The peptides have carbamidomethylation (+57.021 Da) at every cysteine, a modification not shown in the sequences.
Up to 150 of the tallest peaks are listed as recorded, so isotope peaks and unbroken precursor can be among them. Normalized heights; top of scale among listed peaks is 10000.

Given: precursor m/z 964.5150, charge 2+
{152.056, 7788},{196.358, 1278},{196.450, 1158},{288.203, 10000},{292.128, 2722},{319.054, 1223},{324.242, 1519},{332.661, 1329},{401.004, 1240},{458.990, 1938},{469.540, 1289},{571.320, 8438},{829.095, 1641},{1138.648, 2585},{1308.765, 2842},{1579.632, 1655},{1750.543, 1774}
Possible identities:
  YQAEGAGILNNILPADIR [strong, 90%]
PTMs: none | Chemical formula: C85H138N24O27 | Theoretical neutral mass: 1927.0163 Da | Precursor error: -0.5 ppm | Intensity explained: 53% | From protein: Pseudouridylate synthase 1 homolog (pus-1, Q9XXN0) | Location: 113-130 | Species: Caenorhabditis elegans | Stretches of unproven order: Y1-Q2, A3-A6, G7-I8, L9-L13, P14-D16, I17-R18
Peaks accounted for:
ion	m/z
y2	288.203
y5	571.320
y12	1308.765
b2	292.128
y10	1138.648

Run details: The analysed material came from Caenorhabditis elegans. Recorded for this sample: material: whole worm lysate, RNA bait pulldown; time: gravid adult; medium: NGM plates with E. coli HB101. enzyme=trypsin. These spectra were measured on Q Exactive. Fragment peaks have been charge-reduced to 1+ wherever their charge could be determined.